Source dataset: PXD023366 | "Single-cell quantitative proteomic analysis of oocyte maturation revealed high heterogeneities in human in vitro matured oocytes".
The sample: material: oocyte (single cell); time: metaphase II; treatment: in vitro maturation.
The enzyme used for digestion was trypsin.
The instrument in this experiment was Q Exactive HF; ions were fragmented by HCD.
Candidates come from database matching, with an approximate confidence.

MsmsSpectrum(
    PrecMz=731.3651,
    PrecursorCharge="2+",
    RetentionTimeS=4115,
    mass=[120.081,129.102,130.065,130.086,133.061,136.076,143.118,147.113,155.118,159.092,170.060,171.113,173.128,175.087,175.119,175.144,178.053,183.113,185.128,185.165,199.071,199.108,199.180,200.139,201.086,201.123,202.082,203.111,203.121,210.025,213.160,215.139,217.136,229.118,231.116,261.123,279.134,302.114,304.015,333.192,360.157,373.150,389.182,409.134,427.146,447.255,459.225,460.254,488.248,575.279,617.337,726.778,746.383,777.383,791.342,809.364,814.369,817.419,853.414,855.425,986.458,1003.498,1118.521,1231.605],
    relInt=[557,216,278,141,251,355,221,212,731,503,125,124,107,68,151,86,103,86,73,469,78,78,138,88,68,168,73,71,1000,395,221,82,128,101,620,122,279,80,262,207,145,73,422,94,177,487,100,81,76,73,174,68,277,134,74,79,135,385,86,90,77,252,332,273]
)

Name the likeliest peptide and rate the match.
* VMLDWAEGNLWK: secure

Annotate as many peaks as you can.
a2 (203.121); b2 (231.116); Imm-W (159.092); y7 (817.419); y9 (1118.521); y6 (746.383); y10 (1231.605); y8 (1003.498); y1-H2O (129.102); y1 (147.113); y2 (333.192); y5 (617.337); internal MLD (360.157); y1-NH3 (130.086); b4 (459.225); internal DWA (373.150)

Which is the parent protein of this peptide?
NACHT, LRR and PYD domains-containing protein 9 (NLRP9, Q7RTR0), residues 165 to 176.

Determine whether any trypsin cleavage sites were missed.
Missed sites: 0.